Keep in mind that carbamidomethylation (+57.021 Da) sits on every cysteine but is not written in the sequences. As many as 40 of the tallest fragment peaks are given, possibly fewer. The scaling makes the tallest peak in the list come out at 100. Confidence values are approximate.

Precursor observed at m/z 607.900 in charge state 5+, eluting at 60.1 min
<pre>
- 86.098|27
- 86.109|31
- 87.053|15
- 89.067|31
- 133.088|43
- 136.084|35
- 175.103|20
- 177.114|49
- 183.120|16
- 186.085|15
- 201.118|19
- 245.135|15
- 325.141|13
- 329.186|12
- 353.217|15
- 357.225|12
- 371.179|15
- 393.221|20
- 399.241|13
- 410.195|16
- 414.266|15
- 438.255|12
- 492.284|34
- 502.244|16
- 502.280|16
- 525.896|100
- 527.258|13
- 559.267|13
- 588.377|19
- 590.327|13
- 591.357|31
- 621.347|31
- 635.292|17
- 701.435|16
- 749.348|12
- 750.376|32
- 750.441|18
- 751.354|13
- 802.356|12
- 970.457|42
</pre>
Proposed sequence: GLSAISLSTDTSALTAIANDYGYEEVFAR
How sure: very weak
Other possibilities: GLSALSLSTDTSALTAIANDYGYEEVFAR (very weak)
The sequence fits with Ile and with Leu.
Assignments, assuming the first:
<pre>
- 86.098|27 "immonium L/I"
- 86.109|31 "?"
- 87.053|15 "?"
- 89.067|31 "?"
- 133.088|43 "?"
- 136.084|35 "?"
- 175.103|20 "?"
- 177.114|49 "?"
- 183.120|16 "?"
- 186.085|15 "?"
- 201.118|19 "?"
- 245.135|15 "?"
- 325.141|13 "?"
- 329.186|12 "b4"
- 353.217|15 "?"
- 357.225|12 "?"
- 371.179|15 "?"
- 393.221|20 "y3"
- 399.241|13 "?"
- 410.195|16 "?"
- 414.266|15 "?"
- 438.255|12 "?"
- 492.284|34 "y4"
- 502.244|16 "?"
- 502.280|16 "?"
- 525.896|100 "?"
- 527.258|13 "?"
- 559.267|13 "?"
- 588.377|19 "?"
- 590.327|13 "?"
- 591.357|31 "?"
- 621.347|31 "y5"
- 635.292|17 "?"
- 701.435|16 "?"
- 749.348|12 "?"
- 750.376|32 "y6"
- 750.441|18 "?"
- 751.354|13 "?"
- 802.356|12 "?"
- 970.457|42 "y8"
</pre>

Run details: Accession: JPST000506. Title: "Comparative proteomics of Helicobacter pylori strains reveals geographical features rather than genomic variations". Experimental condition: organism: Helicobacter pylori. Peptides were generated by digestion with trypsin.